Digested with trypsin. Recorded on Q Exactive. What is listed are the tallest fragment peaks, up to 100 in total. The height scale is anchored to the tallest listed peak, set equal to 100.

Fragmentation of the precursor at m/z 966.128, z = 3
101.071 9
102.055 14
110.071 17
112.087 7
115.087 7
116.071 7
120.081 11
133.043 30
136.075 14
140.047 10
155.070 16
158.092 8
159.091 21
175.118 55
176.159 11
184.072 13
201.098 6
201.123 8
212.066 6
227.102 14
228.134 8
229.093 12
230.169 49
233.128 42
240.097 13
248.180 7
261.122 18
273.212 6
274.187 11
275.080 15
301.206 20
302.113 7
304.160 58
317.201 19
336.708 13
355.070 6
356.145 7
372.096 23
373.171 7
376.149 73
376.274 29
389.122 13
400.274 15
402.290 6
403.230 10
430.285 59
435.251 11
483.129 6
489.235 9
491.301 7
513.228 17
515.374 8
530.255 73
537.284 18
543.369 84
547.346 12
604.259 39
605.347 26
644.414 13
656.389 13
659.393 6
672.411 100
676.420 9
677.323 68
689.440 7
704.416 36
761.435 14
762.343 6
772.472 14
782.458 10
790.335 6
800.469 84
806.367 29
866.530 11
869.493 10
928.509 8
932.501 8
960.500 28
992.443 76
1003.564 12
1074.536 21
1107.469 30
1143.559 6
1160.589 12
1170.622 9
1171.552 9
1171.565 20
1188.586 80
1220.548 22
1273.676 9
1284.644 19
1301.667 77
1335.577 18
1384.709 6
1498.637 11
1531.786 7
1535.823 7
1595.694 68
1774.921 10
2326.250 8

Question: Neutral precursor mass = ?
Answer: Multiplying (m/z − 1.00728) by 3 gives a neutral mass of 2895.362 Da.

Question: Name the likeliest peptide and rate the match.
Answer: [+229.1629]-SLLEQC[+57.0215]NNLPYDLDWEFPEER - 0.99

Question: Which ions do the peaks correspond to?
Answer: y1 (175.12), y2 (304.16), y4 (530.26), y5 (677.32), y6 (806.37), y7 (992.44), y8 (1107.47), y9 (1220.55), y10 (1335.58), y11 (1498.64), y12 (1595.69), b1 (317.20), b2 (430.29), b3 (543.37), b4 (672.41), b5 (800.47), b6 (960.50), b7 (1074.54), b8 (1188.59), b9 (1301.67), y1-NH3 (158.09), y4-NH3 (513.23), b5-H2O (782.46), b8-NH3 (1171.57), b9-NH3 (1284.64), a2 (402.29), a3 (515.37), a4 (644.41), a5 (772.47), a6 (932.50), a8 (1160.59), a9 (1273.68), NN-CO internal (201.10), PE internal (227.10), NL internal (228.13), NN internal (229.09), PY-CO internal (233.13), PY internal (261.12), C[+57.0215]N internal (275.08), DW internal (302.11), PEE internal (356.15), PYD internal (376.15), C[+57.0215]NN internal (389.12), LPYD internal (489.24), PYDLD internal (604.26), PYDLDW internal (790.34), Q immonium (101.07), E immonium (102.06), R-NH3 immonium (112.09), F immonium (120.08), C(cam) immonium (133.04), Y immonium (136.08), W immonium (159.09), whole tag (230.17)

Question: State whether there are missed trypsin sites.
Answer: The peptide contains none.

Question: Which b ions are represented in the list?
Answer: b1, b2, b3, b4, b5, b6, b7, b8 and b9.